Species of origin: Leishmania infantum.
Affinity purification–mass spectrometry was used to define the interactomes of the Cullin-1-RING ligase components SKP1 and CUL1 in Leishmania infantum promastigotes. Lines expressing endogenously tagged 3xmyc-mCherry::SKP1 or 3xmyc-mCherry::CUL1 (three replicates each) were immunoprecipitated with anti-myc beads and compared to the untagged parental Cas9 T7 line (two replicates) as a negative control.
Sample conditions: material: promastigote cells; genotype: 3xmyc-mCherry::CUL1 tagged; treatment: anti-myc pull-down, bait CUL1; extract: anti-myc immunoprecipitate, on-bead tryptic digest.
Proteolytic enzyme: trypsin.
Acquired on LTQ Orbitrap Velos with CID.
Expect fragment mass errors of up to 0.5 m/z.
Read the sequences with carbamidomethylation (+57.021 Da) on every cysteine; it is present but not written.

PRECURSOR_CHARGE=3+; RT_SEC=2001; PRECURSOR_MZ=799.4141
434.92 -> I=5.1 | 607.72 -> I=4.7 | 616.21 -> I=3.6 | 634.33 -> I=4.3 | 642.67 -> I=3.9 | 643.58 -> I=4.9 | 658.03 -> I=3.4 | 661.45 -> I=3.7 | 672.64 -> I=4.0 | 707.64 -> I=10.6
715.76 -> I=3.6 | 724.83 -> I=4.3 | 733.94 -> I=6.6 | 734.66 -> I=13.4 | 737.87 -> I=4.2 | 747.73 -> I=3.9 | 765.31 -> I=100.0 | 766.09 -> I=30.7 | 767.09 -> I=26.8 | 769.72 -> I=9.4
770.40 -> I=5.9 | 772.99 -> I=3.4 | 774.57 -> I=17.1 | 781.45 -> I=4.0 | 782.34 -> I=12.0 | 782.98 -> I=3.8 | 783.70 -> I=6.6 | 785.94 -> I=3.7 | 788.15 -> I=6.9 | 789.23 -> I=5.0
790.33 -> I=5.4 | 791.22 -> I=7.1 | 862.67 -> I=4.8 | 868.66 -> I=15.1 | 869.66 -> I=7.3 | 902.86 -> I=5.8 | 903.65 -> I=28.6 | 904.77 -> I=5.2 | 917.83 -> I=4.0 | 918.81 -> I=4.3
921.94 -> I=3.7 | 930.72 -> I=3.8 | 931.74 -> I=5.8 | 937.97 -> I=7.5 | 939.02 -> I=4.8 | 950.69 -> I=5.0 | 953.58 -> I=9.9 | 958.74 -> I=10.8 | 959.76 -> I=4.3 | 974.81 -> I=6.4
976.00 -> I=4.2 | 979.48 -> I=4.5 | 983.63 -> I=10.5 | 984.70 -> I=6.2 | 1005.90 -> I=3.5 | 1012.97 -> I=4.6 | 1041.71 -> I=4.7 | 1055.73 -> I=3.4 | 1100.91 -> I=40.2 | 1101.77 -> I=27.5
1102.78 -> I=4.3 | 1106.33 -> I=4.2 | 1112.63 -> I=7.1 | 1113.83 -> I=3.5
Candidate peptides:
1) VPPEVGVHDPWAEDPVDVAVIR	90%
Modified residues: none | Elemental formula: C109H166N28O33 | Error: +1.4 ppm | Share of listed intensity explained: 34% | Cleavages seen: 4 of 21 | Protein's organism: Leishmania infantum | Precursor neutral mass: 2395.220 Da
Assigned peaks: 765.31 -> b14++, 1100.91 -> y20++, 868.66 -> y8+, 707.64 -> b13++, 983.63 -> y9+, 869.66 -> y8+ 13C, 1112.63 -> y10+, 984.70 -> y9+ 13C, 1113.83 -> y10+ 13C